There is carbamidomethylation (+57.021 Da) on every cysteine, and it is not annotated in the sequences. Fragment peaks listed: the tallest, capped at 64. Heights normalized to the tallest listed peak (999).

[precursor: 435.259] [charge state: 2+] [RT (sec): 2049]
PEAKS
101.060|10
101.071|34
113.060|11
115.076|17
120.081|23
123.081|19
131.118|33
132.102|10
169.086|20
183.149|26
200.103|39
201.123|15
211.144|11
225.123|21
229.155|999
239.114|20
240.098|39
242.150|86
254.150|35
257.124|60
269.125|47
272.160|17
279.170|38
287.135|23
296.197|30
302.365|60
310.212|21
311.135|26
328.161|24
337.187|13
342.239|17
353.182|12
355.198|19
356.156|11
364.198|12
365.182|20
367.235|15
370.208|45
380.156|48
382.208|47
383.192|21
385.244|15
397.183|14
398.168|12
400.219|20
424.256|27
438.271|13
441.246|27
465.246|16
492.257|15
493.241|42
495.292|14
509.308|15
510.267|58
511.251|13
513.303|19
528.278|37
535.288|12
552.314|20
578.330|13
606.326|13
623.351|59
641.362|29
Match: LQQASLPL
Certainty: 0.99
Modified residues: none
Chemical formula: C39H68N10O12
Theoretical neutral mass: 868.5018 Da
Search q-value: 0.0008
Taxon: Bos taurus
Termini: one end was not made by the enzyme
Order not fixed by the main ion series: L1-Q2
Peak assignments:
immonium Q: 101.071
y1: 132.102
QA internal: 200.103
SL internal: 201.123
y2-H2O: 211.144
b2-NH3: 225.123
y2: 229.155
b2: 242.150
ASL-H2O internal: 254.150
QQ internal: 257.124
QAS-H2O internal: 269.125
ASL internal: 272.160
QAS internal: 287.135
QQA internal: 328.161
y3: 342.239
b3-NH3: 353.182
b3: 370.208
QASL internal: 400.219
b4: 441.246
b5-H2O: 510.267
b5-NH3: 511.251
b5: 528.278
b6-H2O: 623.351
b6: 641.362

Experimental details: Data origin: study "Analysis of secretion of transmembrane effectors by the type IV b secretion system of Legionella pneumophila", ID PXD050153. Source organism: Legionella pneumophila. Enzyme: trypsin. Spectra were recorded on Q Exactive using HCD fragmentation.